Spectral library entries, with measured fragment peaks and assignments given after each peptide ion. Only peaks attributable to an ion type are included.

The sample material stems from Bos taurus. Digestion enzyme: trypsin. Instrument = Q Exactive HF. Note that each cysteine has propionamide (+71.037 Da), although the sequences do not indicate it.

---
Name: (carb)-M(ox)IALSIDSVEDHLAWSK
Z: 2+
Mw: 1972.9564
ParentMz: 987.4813
Mz: [159.092, 191.048, 234.145, 304.132, 311.172, 375.169, 420.227, 488.252, 491.265, 557.275, 575.283, 587.321, 741.404, 856.429, 985.484, 1084.541, 1171.583, 1286.611, 1399.681, 1486.705, 1599.786]
relInt: [0.15, 0.56, 0.13, 0.82, 0.12, 1.00, 0.14, 0.17, 0.19, 0.12, 0.11, 0.18, 0.14, 0.12, 0.11, 0.11, 0.17, 0.23, 0.21, 0.55, 0.19]
ann: ["imm. W", "b1", "y2", "b2", "b3-64", "b3", "y3", "b4", "y4", "b5-18", "b5", "y5-17", "y6", "y7", "y8", "y9", "y10", "y11", "y12", "y13", "y14"]
Reliability: fairly high, 90%

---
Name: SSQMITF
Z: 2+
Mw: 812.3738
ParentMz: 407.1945
Mz: [60.045, 74.061, 84.045, 86.097, 101.071, 104.053, 120.081, 147.077, 166.086, 175.070, 187.144, 215.139, 216.098, 217.135, 245.132, 249.123, 260.106, 267.134, 285.119, 303.130, 434.170, 519.257, 547.254]
relInt: [0.10, 0.43, 0.09, 0.53, 0.42, 0.05, 0.76, 0.06, 1.00, 0.04, 0.03, 0.08, 0.08, 0.03, 0.03, 0.04, 0.06, 0.33, 0.08, 0.29, 0.18, 0.04, 0.04]
ann: ["a1", "imm. T", "imm. Q-17", "imm. L/I", "imm. Q", "imm. M", "imm. F", "a2", "y1", "b2", "int IT-28", "int IT", "int SQ", "int MI-28", "int MI", "y2-18", "int QM", "y2", "b3-18", "b3", "b4", "a5", "b5"]
Reliability: fairly high, 95%